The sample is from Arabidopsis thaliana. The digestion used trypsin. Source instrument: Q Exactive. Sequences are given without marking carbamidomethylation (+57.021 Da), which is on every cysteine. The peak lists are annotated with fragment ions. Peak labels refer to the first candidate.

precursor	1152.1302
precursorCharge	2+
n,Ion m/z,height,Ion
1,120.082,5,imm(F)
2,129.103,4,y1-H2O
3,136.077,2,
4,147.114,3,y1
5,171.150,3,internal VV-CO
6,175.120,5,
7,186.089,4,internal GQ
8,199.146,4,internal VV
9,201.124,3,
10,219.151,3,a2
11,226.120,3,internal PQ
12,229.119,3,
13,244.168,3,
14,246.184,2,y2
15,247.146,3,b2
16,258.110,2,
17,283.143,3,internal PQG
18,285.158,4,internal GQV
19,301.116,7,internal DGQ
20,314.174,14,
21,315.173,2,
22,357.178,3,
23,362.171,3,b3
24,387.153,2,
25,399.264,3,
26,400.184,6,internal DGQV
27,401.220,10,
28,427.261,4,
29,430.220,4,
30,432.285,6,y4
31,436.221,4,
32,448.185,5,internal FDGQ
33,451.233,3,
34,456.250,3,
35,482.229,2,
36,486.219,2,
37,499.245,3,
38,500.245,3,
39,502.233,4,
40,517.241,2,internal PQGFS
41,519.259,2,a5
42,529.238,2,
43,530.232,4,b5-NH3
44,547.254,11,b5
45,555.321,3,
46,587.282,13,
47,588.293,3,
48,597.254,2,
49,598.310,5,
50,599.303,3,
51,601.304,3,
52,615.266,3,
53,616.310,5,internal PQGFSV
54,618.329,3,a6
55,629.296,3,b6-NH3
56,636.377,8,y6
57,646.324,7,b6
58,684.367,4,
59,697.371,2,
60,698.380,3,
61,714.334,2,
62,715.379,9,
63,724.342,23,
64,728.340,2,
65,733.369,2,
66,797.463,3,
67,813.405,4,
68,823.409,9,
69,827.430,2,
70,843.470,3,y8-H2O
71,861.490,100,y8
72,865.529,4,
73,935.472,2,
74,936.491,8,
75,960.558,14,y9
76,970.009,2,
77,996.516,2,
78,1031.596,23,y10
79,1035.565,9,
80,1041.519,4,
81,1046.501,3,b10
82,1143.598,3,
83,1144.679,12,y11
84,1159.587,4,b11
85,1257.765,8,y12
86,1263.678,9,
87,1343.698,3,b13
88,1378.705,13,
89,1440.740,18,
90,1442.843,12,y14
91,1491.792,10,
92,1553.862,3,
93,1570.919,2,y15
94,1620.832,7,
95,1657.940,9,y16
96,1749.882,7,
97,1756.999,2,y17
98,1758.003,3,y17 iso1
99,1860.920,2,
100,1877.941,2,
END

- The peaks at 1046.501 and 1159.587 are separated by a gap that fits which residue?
  The gap is 113.086, which matches leucine or isoleucine (L/I), residue mass 113.084.

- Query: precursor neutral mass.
  Multiplying (m/z − 1.00728) by 2 gives a neutral mass of 2302.246 Da.

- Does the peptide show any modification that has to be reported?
  The answer is no.

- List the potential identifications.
  - VFDGQVSQGQLIAVPQGFSVVK (very strong)

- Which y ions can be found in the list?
  y1, y2, y4, y6, y8, y9, y10, y11, y12, y14, y15, y16 and y17.

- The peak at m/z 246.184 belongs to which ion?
  m/z 246.184 = y2; the last 2 residues (VK), charge 1+.

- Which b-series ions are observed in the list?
  b2, b3, b5, b6, b10, b11 and b13.

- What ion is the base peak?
  m/z 861.490 = y8; the last 8 residues (PQGFSVVK), charge 1+.